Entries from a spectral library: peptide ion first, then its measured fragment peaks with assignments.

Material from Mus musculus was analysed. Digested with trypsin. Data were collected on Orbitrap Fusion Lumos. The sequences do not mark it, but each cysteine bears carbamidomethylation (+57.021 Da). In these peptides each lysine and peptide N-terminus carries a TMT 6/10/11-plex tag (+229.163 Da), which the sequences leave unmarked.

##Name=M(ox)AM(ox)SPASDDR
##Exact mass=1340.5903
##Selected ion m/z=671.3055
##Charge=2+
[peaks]
121.029(7)
137.339(3)
140.082(4)
144.346(4)
158.093(11) <y1-NH3>
163.259(4)
167.061(4)
175.119(76) <y1>
176.160(4)
182.029(4)
229.130(4)
230.171(43) <whole tag>
248.181(10)
255.145(9)
272.172(100)
272.183(8)
273.120(11) <y2-NH3>
273.213(5)
285.214(7)
290.146(61) <y2>
313.208(9)
316.219(8)
338.183(4)
344.214(5)
345.176(4)
356.250(8)
361.884(3)
370.290(4)
376.276(5)
377.207(4) <b1>
384.246(6) <b2-CH4SO>
413.271(5)
467.281(6)
500.303(5)
505.486(4)
531.280(5) <b3-CH4SO>
546.345(8)
554.314(14)
566.166(4)
581.324(4)
589.629(4)
593.794(5)
594.297(8)
598.298(5)
606.815(7)
607.305(84)
617.327(5)
618.313(8) <b4-CH4SO>
630.302(4)
631.793(5)
639.305(10) <prec-CH4SO++>
643.271(5) <y6-NH3>
652.362(8)
654.320(6)
658.280(7)
660.296(13) <y6>
747.329(5) <y7>
836.412(28)
900.407(13)
924.464(23)
1039.486(6)
1055.476(7)
1056.476(12)
1059.486(12)
$$$$
Assignment confidence: almost certain

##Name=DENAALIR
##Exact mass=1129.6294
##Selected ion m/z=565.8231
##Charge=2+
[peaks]
120.081(20)
136.076(15)
144.081(7)
156.113(8)
158.092(22) <y1-NH3>
167.093(10)
169.097(5)
170.096(12)
172.112(5)
175.119(100) <y1>
175.156(4)
187.071(6)
187.108(4)
199.108(6)
199.181(6)
208.076(8)
215.140(4)
227.103(11)
229.118(6)
230.170(51) <whole tag>
231.097(4)
248.181(5)
255.098(10)
262.151(13)
271.177(14) <y2-NH3>
273.213(10)
282.124(6)
288.203(12) <y2>
330.164(5)
345.197(10) <b1>
365.682(5)
367.230(4)
376.276(31)
460.260(4)
473.328(11)
488.255(6)
495.288(6)
505.318(14)
530.351(8)
556.300(4)
587.324(8)
588.282(20) <b3>
613.320(7)
616.348(5)
617.382(13)
631.324(10) <a4>
634.361(6)
640.380(7) <y6-NH3>
650.842(4)
657.406(10) <y6>
659.320(38) <b4>
684.359(4)
702.361(15) <a5>
730.313(6)
730.357(67) <b5>
749.388(15)
786.446(29) <y7>
815.446(7) <a6>
843.440(40) <b6>
901.477(9)
958.491(6)
972.510(17)
973.509(35)
976.517(23)
$$$$
Assignment confidence: almost certain

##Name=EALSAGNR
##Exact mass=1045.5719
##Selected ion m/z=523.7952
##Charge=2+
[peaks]
158.093(15) <y1-NH3>
173.150(5)
175.119(65) <y1>
175.157(8)
176.160(10)
186.153(8)
188.160(12)
226.119(8)
230.171(100) <whole tag>
248.181(16)
255.110(4)
269.125(6)
272.136(8) <y2-NH3>
273.213(14)
280.221(8)
301.208(17)
304.162(4)
306.682(5)
312.131(6)
313.151(6)
331.218(5) <a1>
345.198(13)
358.229(7)
359.214(14) <b1>
376.276(21)
392.777(5)
404.226(4)
430.250(14) <b2>
433.312(5)
447.314(5)
457.297(6)
459.314(11)
471.315(4)
473.293(4)
485.292(5)
487.227(6) <y5-NH3>
504.254(5) <y5>
506.240(4)
543.335(17) <b3>
585.358(7)
587.428(6)
602.372(7) <a4>
612.356(8) <b4-H2O>
613.353(13)
617.339(5) <y6>
630.368(21) <b4>
650.294(5)
688.376(17) <y7>
701.404(9) <b5>
702.400(16)
730.322(4)
744.393(4)
747.347(14)
758.424(9) <b6>
817.418(10)
871.429(4)
872.474(4) <b7>
888.457(11)
888.507(10)
889.455(24)
889.506(11)
890.420(24)
891.467(19)
892.462(20)
$$$$
Assignment confidence: almost certain

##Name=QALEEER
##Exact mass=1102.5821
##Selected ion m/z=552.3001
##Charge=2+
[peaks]
136.076(9)
141.103(5)
157.109(3) <y1-H2O>
157.134(3)
158.093(17) <y1-NH3>
175.119(100) <y1>
188.160(3)
213.088(7)
230.114(3)
230.171(21) <whole tag>
231.098(3) <int(EE-CO)>
241.083(3) <int(EE-H2O)>
247.197(2)
252.099(2)
253.167(24)
259.093(6) <int(EE)>
269.125(7)
273.120(2)
279.182(11)
287.136(5) <y2-NH3>
290.147(2)
304.163(27) <y2>
327.168(2)
330.235(7) <a1>
352.163(2)
358.230(16) <b1>
370.173(14)
387.200(9)
398.168(3)
401.273(3) <a2>
408.226(5)
425.252(3)
429.267(20) <b2>
433.205(7) <y3>
474.216(3)
482.730(4)
514.357(2) <a3>
526.300(7)
533.739(2)
537.269(7)
542.352(14) <b3>
550.264(16)
554.295(23)
601.316(4)
643.400(4) <a4>
661.297(3)
671.396(20) <b4>
675.333(2) <y5>
679.307(7)
688.350(5)
689.364(8)
717.360(11)
746.371(10) <y6>
772.442(5) <a5>
790.340(6)
800.438(14) <b5>
808.351(18)
857.455(7)
874.429(3)
928.445(3)
929.441(14)
945.469(10)
946.469(22)
949.475(17)
$$$$
Assignment confidence: almost certain

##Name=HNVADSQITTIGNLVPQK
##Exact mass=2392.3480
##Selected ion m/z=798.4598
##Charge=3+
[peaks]
120.081(12)
172.072(4) <int(GN)>
175.119(3)
178.301(3)
185.092(6) <int(TT-H2O)>
187.144(5) <int(IT-CO)>
197.129(3) <int(VP)>
203.103(6) <int(TT)>
215.139(4) <int(IT)>
216.098(4) <int(SQ)>
226.119(3) <int(PQ)>
230.171(36) <whole tag>
241.140(6) <b2++>
248.181(21)
276.677(8)
285.156(9) <int(NVA)>
290.674(11) <b3++>
301.198(8) <y3++>
301.208(4)
326.193(4) <b4++>
349.244(3)
367.230(8) <b1>
376.276(37) <y1>
383.707(22) <b5++>
418.217(8) <b6-H2O++>
426.730(8)
427.223(8) <b6++>
435.736(18)
464.271(3)
468.249(3)
477.255(6)
481.273(10) <b2>
482.246(22) <b7-H2O++>
487.308(5) <y2-NH3>
491.252(26) <b7++>
504.335(12) <y2>
529.625(4)
547.794(10) <b8++>
552.346(4) <a3>
580.341(18) <b3>
589.312(7) <b9-H2O++>
600.387(4)
601.388(100) <y3>
630.831(9)
639.836(4) <b10-H2O++>
651.378(14) <b4>
700.456(16) <y4>
729.413(3)
766.406(28) <b5>
793.933(7)
835.426(8) <b6-H2O>
853.438(9) <b6>
870.463(7)
946.486(3)
953.501(6) <a7>
963.484(8) <b7-H2O>
981.496(34) <b7>
984.601(4) <y7>
985.519(3)
1066.584(3) <a8>
1094.579(10) <b8>
1177.617(3) <b9-H2O>
1195.628(3) <b9>
1278.667(3) <b10-H2O>
$$$$
Assignment confidence: almost certain

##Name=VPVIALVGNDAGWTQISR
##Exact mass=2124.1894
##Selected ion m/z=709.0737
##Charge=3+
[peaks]
120.081(100)
159.092(14) <Imm-W>
169.134(4) <int(PV-CO)>
173.150(4)
175.119(12) <y1>
176.160(4)
177.103(7)
186.088(7)
197.129(6) <int(PV)>
205.097(10)
230.114(7) <int(TQ)>
230.171(35) <whole tag>
245.125(4) <y2-NH3>
248.181(8)
262.152(10) <y2>
287.099(5) <int(GND)>
287.151(4)
289.208(4)
301.244(14) <a1>
317.203(7)
319.726(9)
327.131(4)
329.239(47) <b1>
333.156(4)
355.245(12)
374.224(11)
375.235(5) <y3>
376.276(7)
381.250(6) <int(PVIA)>
443.282(4)
469.298(4)
495.258(5)
497.366(5) <a3>
503.295(5) <y4>
513.336(4)
525.361(51) <b3>
590.350(4)
604.342(16) <y5>
610.450(7) <a4>
610.845(5)
618.346(5)
638.445(62) <b4>
681.487(4)
716.384(27)
716.885(35)
759.908(4)
773.405(19)
773.906(25)
790.421(8) <y6>
803.425(13)
822.566(32) <b6>
832.942(15)
833.443(29)
847.443(31) <y7>
882.977(6)
916.510(5)
918.480(34) <y8>
921.634(4) <b7>
1033.506(8) <y9>
1147.550(7) <y10>
1187.546(7) <y11-NH3>
1204.571(25) <y11>
1303.640(5) <y12>
1510.759(4)
$$$$
Assignment confidence: almost certain